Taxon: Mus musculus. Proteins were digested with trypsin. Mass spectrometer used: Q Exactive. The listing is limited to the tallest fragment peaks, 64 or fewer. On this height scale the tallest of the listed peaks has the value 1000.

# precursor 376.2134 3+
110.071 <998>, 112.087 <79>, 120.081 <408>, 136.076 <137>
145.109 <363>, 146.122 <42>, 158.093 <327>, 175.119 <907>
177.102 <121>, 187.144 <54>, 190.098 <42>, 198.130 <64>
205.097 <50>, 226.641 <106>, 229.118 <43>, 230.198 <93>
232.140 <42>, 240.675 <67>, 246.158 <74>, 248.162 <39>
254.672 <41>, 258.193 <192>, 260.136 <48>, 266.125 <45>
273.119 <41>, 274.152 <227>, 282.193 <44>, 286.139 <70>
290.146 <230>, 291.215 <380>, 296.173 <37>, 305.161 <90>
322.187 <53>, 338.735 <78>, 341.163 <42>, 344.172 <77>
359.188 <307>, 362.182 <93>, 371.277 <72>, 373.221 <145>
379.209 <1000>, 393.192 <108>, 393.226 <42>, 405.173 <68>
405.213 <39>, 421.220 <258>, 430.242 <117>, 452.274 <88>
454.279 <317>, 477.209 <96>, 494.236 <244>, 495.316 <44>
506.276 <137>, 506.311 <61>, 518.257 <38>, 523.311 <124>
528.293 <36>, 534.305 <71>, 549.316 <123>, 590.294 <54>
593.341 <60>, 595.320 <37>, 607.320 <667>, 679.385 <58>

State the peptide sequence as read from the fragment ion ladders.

For precursor m/z 376.2134 and charge 3+: neutral mass 1125.618 Da.

y series, read from the C-terminus, beginning at water plus a proton (19.018):
y1 175.119: +156.101 = R
y2 290.146: +115.027 = D
y3 405.173: +115.027 = D
y4 518.257: +113.084 = L/I
The gap from the last y ion to the whole peptide (MH+) is 608.37, which corresponds to a gap of unknown composition

From the N-terminus, the b series, with one proton (1.007) as its origin:
b1 258.193: +257.186 = L/I with the terminal +144.10
b2 371.277: +113.084 = L/I

Given the precursor mass, the b ion at 371.277 and the y ion at 518.257 break bonds that are 238.10 apart: a gap that fits H + T (order open)

Together the steps give (+144.10)-LL<238.10>LDDR, with each open stretch written as its mass. Any L could be I.

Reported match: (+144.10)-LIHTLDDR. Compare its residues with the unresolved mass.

Gap 238.10 -> HT (238.107)
Total: 1125.626 Da calculated, 1125.618 Da from the precursor.

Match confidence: 90%
Explained peaks: 110.071: immonium H, 112.087: immonium R-NH3, 145.109: cleaved tag, 158.093: y1-NH3, 175.119: y1, 230.198: a1, 254.672: b3++, 258.193: b1, 273.119: y2-NH3, 290.146: y2, 371.277: b2, 405.173: y3, 518.257: y4